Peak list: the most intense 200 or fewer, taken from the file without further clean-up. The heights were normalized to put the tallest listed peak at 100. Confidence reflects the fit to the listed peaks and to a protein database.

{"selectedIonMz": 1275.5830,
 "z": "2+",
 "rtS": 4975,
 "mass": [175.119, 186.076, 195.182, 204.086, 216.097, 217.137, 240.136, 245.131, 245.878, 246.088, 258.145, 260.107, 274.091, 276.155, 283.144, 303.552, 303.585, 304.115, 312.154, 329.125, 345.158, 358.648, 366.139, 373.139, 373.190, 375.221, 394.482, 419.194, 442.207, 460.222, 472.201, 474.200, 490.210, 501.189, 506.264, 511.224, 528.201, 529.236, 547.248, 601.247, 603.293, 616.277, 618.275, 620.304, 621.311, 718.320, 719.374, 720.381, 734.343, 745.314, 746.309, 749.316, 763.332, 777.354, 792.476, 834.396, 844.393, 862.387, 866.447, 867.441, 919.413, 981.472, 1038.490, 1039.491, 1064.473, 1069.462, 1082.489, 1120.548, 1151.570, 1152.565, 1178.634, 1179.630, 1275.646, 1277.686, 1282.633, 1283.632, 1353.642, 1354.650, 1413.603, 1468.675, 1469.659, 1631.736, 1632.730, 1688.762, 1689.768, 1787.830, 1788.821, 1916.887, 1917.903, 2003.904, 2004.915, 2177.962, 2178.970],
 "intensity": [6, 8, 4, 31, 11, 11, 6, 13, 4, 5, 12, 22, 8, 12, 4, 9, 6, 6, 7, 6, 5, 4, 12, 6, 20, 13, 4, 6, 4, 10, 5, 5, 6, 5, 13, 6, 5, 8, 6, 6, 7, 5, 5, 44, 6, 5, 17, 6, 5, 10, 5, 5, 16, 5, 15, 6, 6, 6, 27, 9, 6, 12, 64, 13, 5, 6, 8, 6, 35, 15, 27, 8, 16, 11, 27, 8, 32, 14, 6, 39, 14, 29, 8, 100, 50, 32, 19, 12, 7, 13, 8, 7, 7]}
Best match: IMQSSSEVGYDAMLGDFVNMVEK
Conf.: firm, 99%
Modifications: none
Elemental formula: C109H172N26O38S3
Intensity explained: 74%
Cleavages seen: 20 of 22
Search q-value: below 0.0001
Observed mass: 2549.151 Da
Peak annotations: 216.097 is int. QS, 217.137 is a2, 245.131 is b2, 246.088 is int. NM, 258.145 is y2-H2O, 260.107 is int. MQ, 276.155 is y2, 304.115 is int. SSE, 345.158 is int. VNM, 373.190 is b3, 375.221 is y3, 419.194 is int. GDFV, 442.207 is b4-H2O, 460.222 is b4, 474.200 is int. NMVE, 506.264 is y4, 529.236 is b5-H2O, 547.248 is b5, 616.277 is b6-H2O, 620.304 is y5, 621.311 is y5 13C, 719.374 is y6, 720.381 is y6 13C, 745.314 is b7-H2O, 763.332 is b7, 834.396 is a8, 844.393 is b8-H2O, 862.387 is b8, 866.447 is y7, 919.413 is b9, 981.472 is y8, 1038.490 is y9, 1039.491 is y9 13C, 1064.473 is b10-H2O, 1082.489 is b10, 1151.570 is y10, 1152.565 is y10 13C, 1282.633 is y11, 1283.632 is y11 13C, 1353.642 is y12, 1354.650 is y12 13C, 1468.675 is y13, 1631.736 is y14, 1632.730 is y14 13C, 1688.762 is y15, 1689.768 is y15 13C, 1787.830 is y16, 1788.821 is y16 13C, 1916.887 is y17, 1917.903 is y17 13C, 2003.904 is y18, 2004.915 is y18 13C, 2177.962 is y20, 2178.970 is y20 13C

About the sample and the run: This one is from Bos taurus. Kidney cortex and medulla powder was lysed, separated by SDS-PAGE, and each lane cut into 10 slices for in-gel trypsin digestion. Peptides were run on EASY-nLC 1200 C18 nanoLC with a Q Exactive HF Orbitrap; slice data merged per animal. Conditions of this sample: strain: German Holstein; material: kidney cortex and medulla; medium: total mixed ration, 15% crude protein. The digestion used trypsin. The instrument used was Q Exactive HF.